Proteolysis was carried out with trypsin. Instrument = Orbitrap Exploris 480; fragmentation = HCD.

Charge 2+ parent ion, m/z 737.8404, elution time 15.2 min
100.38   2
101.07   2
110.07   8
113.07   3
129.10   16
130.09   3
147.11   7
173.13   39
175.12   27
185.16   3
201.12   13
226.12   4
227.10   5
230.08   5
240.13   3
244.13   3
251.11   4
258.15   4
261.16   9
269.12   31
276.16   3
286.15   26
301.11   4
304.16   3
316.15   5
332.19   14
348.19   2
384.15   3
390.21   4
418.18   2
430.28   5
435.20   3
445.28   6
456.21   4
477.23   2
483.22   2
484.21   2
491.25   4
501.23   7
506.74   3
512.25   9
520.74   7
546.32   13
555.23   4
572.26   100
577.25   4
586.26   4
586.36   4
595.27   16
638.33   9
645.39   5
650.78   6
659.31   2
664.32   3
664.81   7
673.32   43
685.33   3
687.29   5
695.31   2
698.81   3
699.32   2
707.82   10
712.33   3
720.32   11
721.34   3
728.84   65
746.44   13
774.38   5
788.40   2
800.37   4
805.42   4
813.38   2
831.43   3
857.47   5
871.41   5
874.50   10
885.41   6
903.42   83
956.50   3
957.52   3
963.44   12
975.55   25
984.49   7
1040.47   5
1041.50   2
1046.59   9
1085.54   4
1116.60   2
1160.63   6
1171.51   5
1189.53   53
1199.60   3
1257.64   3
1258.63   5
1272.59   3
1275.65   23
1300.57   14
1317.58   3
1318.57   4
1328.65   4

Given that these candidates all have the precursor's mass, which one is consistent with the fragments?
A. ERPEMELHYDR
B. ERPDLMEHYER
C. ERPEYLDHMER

Result: C, ERPEYLDHMER. b and y ions that find a matching peak: 10 for A, 11 for B and 19 for C.

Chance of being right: 99%
What each peak is:
110.07	imm H
175.12	y1
227.10	internal-PE
269.12	b2-NH3
286.15	b2
304.16	y2
418.18	y3-NH3
435.20	y3
512.25	b4
520.74	b8++
555.23	y4-NH3
572.26	y4
577.25	b9-H2O++
586.26	b9++
595.27	y9++
650.78	b10++
664.32	y10-H2O++
664.81	y10-NH3++
673.32	y10++
687.29	y5
728.84	precursor-H2O++
788.40	b6
800.37	y6
885.41	b7-H2O
903.42	b7
963.44	y7
1040.47	b8
1189.53	y9
1300.57	b10
Likely interfering peptide: TVDNATQTVTIANK (2+, m/z 738.39): y1 147.11, b2 201.12, y2 261.16, b3 316.15, y3 332.19, y4 445.28, b5 501.23, y5 546.32, y6 645.39, y7 746.44, y8 874.50, y9 975.55, y10 1046.59, y11 1160.63, y12 1275.65